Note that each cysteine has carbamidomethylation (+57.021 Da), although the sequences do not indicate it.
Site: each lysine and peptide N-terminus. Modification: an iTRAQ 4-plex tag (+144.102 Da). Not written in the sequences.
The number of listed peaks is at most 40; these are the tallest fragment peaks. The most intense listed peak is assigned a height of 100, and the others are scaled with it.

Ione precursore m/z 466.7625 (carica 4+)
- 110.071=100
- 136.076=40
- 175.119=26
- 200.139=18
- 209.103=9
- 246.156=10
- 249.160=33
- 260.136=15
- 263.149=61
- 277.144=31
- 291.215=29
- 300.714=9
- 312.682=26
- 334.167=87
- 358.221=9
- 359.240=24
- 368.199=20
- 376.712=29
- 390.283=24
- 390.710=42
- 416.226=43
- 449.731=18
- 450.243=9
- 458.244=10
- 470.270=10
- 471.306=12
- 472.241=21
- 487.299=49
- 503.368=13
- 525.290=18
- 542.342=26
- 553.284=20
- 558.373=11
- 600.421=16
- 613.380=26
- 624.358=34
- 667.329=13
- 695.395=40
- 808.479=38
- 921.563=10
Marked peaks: 175.119 is y1, 246.156 is y2, 359.240 is y3, 487.299 is y4, 624.358 is y5, 312.682 is y5^2, 695.395 is y6, 808.479 is y7, 921.563 is y8, 260.136 is b1, 416.226 is b3, 553.284 is b4, 277.144 is b4^2, 667.329 is b5, 334.167 is b5^2, 390.710 is b6^2, 472.241 is b7^2, 470.270 is y4-NH3, 525.290 is a4, 209.103 is int AH, 450.243 is int LAHQ, 110.071 is imm H, 136.076 is imm Y
Proposed peptides:
* DVGHNIYILAHQLAR - confident, 99%
Mods: only the fixed ones | Formula: C81[13C]3H134N25[15N]O22 | Precursor error: -1.5 ppm | Explained intensity: 66% | Bond coverage: 13 of 14 | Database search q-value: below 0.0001 | Organism: Mus musculus | Stretches of unproven order: V2-G3

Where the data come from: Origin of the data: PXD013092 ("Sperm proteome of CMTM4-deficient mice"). The material is from Mus musculus. The digestion used trypsin. For these measurements the instrument was Q Exactive.